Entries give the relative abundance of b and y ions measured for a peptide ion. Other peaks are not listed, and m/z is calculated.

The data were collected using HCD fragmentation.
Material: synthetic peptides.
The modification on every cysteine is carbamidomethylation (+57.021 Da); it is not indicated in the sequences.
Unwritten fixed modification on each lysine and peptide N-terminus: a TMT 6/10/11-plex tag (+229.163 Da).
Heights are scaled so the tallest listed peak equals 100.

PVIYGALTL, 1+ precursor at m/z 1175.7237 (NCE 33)
327.223;3 [b1]
426.291;84 [b2]
539.375;100 [b3]
702.439;48 [b4]
759.460;46 [b5]
830.497;81 [b6]
943.581;45 [b7]
1044.629;21 [b8]

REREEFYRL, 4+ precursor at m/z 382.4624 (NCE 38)
132.102;22 [y1]
193.639;14 [b1 2+]
224.477;15 [b3 3+]
258.161;66 [b2 2+]
267.491;25 [b4 3+]
288.203;25 [y2]
310.505;59 [b5 3+]
336.211;6 [b3 2+]
338.179;100 [y7 3+]
359.528;12 [b6 3+]
386.271;2 [b1]
400.732;7 [b4 2+]
413.882;13 [b7 3+]
451.266;78 [y3]
465.254;20 [b5 2+]
465.916;3 [b8 3+]
506.764;4 [y7 2+]
515.314;7 [b2]
538.788;12 [b6 2+]
571.285;7 [y8 2+]
598.335;27 [y4]
620.320;11 [b7 2+]
727.377;9 [y5]
856.420;3 [y6]

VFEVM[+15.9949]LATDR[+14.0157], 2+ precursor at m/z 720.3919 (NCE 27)
189.135;100 [y1]
304.162;3 [y2]
329.239;68 [b1]
405.209;4 [y3]
476.246;4 [y4]
476.307;13 [b2]
589.330;8 [y5]
605.350;28 [b3]
704.418;20 [b4]
736.366;5 [y6]
835.434;8 [y7]
851.453;10 [b5]
1035.575;6 [b7]
1111.545;21 [y9]
1251.649;20 [b9]

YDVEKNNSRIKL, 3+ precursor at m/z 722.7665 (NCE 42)
132.102;3 [y1]
393.234;24 [b1]
423.292;5 [y5 2+]
480.314;3 [y6 2+]
489.360;29 [y2]
508.260;100 [b2]
537.335;3 [y7 2+]
602.444;18 [y3]
604.340;8 [b6 2+]
607.329;13 [b3]
661.361;5 [b7 2+]
704.877;5 [b8 2+]
715.964;16 [y8 2+]
736.371;16 [b4]
780.485;3 [y9 2+]
782.928;5 [b9 2+]
830.020;16 [y10 2+]
887.533;8 [y11 2+]